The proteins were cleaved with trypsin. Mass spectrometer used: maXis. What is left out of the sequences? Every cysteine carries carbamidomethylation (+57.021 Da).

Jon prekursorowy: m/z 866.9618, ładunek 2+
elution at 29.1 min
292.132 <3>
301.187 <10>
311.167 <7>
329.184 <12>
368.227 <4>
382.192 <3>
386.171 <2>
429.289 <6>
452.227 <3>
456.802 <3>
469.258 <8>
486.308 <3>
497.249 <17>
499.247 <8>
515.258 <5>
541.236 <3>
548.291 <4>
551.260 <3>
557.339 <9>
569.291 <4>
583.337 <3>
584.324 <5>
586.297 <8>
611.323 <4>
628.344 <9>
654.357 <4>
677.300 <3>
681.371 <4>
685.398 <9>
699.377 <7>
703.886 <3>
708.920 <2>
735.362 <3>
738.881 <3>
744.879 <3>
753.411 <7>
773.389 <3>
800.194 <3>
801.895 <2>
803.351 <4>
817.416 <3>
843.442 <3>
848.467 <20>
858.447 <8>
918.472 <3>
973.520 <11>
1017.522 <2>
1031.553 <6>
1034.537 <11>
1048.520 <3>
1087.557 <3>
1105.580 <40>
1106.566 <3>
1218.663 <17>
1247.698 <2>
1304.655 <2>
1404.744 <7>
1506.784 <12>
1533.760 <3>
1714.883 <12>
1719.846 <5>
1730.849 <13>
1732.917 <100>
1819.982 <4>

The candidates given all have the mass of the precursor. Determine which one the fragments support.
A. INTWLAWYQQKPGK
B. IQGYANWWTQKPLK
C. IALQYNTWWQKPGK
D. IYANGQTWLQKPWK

A
Per candidate, the matched b and y ions number 16 for A, 0 for B, 4 for C and 0 for D.

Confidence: 0.99
Assigned peaks:
* 301.187 = y3
* 429.289 = y4
* 557.339 = y5
* 685.398 = y6
* 848.467 = y7
* 1034.537 = y8
* 1105.580 = y9
* 1218.663 = y10
* 1404.744 = y11
* 753.411 = y12++
* 329.184 = b3
* 515.258 = b4
* 628.344 = b5
* 699.377 = b6
* 1048.520 = b8
* 1304.655 = b10
* 1017.522 = y8-NH3
* 744.879 = y12-NH3++
* 801.895 = y13-NH3++
* 311.167 = b3-H2O
* 497.249 = b4-H2O
* 611.323 = b5-NH3
* 681.371 = b6-H2O
* 858.447 = parent-NH3++
* 1732.917 = parent